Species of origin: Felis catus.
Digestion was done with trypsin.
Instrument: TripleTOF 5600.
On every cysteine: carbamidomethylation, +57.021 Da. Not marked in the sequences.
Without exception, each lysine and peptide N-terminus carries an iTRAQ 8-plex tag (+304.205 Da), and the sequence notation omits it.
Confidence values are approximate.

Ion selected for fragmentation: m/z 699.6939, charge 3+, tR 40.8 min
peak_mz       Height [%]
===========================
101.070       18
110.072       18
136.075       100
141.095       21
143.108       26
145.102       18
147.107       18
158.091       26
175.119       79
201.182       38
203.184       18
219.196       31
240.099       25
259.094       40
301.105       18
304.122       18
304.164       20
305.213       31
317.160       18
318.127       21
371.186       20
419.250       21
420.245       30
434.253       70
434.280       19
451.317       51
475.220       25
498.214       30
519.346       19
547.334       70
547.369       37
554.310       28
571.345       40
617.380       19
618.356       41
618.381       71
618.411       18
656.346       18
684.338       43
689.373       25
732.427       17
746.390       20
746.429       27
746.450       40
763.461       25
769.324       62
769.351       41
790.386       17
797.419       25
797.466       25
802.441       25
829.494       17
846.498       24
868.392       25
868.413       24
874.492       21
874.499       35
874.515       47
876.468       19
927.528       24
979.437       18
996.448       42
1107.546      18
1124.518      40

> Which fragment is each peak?
101.070 imm(Q), 136.075 imm(Y), 158.091 y1-17, 175.119 y1, 305.213 cleaved tag, 318.127 y2-17, 434.253 b1, 498.214 y3, 519.346 a2, 547.334 b2, 618.381 b3, 746.429 b4, 769.324 y6, 846.498 a5, 868.392 y7, 874.492 b5, 979.437 y8-17, 996.448 y8, 1124.518 y9

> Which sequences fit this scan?
1. ELAQQVQQVAAEYCR (99%)

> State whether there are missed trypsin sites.
The peptide contains none.